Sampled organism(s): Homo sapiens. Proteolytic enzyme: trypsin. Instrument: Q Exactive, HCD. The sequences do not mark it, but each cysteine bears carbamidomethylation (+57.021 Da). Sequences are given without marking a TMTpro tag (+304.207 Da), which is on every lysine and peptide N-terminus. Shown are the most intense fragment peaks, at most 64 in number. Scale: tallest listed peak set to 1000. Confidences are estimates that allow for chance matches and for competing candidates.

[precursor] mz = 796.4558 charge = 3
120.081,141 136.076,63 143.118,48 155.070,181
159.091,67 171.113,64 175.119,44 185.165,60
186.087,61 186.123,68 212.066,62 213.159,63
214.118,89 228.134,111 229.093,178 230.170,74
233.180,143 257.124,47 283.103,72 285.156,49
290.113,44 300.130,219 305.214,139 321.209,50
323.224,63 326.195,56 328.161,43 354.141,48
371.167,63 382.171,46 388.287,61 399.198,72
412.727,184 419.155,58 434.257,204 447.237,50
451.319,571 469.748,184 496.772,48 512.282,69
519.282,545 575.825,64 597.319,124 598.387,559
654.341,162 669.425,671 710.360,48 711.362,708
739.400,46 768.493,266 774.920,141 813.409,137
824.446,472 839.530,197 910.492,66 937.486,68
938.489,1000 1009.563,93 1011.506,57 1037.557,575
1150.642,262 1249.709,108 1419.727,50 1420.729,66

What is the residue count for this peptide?
17 residues long.

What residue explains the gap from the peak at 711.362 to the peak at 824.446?
The residue mass of leucine or isoleucine (L/I) is 113.084, which matches the gap of 113.084.

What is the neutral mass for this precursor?
M = (m/z − 1.00728) × 3 = 2386.346 Da.

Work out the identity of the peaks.
b6 at 938.49, b4 at 711.36, y3 at 669.43, b7 at 1037.56, y1 at 451.32, y2 at 598.39, b5 at 824.45, y4 at 768.49, b8 at 1150.64, internal NNA at 300.13, b1 at 434.26, y5 at 839.53, internal NN at 229.09, b3 at 654.34, immonium F at 120.08, intact tag at 305.21, b2 at 597.32, internal LN at 228.13, b9 at 1249.71, a7 at 1009.56, internal NV at 214.12, internal VNNA at 399.20, internal NV-CO at 186.12, a6 at 910.49, internal GL at 171.11, internal VL at 213.16, internal NNAA at 371.17, immonium Y at 136.08, internal NA at 186.09, internal VL-CO at 185.17, internal GLN at 285.16, internal GL-CO at 143.12, internal NAA at 257.12, internal VNN at 328.16

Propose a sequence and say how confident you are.
EYGGLNVLVNNAAVAFK (confidence 0.99)

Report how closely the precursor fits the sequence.
The calculated value is m/z 796.4575, and the resulting error is -2.1 ppm.